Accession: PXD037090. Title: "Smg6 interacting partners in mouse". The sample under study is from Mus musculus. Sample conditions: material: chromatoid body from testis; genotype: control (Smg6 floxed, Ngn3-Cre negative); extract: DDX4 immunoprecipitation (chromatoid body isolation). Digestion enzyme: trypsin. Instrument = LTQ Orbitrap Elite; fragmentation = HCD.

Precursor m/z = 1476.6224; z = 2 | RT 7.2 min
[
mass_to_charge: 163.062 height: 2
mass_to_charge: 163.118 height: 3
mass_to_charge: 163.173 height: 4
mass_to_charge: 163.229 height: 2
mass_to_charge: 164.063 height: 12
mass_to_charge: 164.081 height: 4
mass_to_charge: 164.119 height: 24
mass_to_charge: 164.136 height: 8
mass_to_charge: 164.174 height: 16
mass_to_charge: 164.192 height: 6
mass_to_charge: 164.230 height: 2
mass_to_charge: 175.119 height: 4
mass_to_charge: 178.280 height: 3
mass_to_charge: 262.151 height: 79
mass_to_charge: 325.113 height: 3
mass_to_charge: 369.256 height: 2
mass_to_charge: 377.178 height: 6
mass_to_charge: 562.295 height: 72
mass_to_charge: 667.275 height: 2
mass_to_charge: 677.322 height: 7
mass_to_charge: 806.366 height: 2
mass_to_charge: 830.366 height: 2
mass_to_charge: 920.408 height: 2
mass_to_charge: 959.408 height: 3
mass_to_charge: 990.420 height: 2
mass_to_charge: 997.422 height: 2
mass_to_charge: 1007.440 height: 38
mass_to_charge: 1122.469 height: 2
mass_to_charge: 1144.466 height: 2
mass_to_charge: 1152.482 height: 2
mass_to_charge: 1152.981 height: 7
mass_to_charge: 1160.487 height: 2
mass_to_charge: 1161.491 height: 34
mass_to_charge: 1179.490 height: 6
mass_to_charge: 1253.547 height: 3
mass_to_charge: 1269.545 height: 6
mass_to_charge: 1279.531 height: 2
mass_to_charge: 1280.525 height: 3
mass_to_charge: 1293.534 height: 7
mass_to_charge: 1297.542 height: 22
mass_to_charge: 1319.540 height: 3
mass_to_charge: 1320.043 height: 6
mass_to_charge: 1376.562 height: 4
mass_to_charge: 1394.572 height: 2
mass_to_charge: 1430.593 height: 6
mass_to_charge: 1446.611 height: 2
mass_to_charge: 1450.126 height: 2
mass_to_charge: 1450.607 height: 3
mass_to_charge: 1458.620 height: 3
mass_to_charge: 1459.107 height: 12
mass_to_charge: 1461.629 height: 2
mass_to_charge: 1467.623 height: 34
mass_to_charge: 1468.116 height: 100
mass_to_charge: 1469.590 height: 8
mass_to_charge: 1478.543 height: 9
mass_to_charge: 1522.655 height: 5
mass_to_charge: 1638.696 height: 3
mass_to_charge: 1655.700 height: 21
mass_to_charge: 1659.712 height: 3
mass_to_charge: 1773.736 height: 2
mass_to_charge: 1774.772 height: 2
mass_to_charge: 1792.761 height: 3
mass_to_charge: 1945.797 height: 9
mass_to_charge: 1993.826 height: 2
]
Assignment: SLNGGSDAQESNHPQHNGDSNEDGKDSR 99%
Modifications: none; Elemental formula: C113H174N42O52; Monoisotopic mass: 2951.2262 Da; Error: +1.4 ppm; Matched intensity: 77%; Bond coverage: 19 of 27; Species: Mus musculus
Peak annotations:
- 175.119: y1
- 262.151: y2
- 377.178: y3
- 562.295: y5
- 677.322: y6
- 806.366: y7
- 830.366: b9
- 920.408: y8
- 959.408: b10
- 990.420: y9-NH3
- 997.422: y18 2+
- 1007.440: y9
- 1122.469: y10
- 1152.482: y21-H2O 2+
- 1152.981: y21-NH3 2+
- 1160.487: b12
- 1161.491: y21 2+
- 1179.490: y11
- 1269.545: a13
- 1279.531: b13-H2O
- 1280.525: b13-NH3
- 1293.534: y12
- 1297.542: b13
- 1319.540: y25 2+
- 1320.043: y25 2+ M+1
- 1376.562: y26 2+
- 1430.593: y13
- 1467.623: prec-H2O 2+
- 1468.116: prec-NH3 2+
- 1522.655: b15
- 1655.700: y15
- 1659.712: b16
- 1792.761: y16
- 1945.797: b19
- 1993.826: y18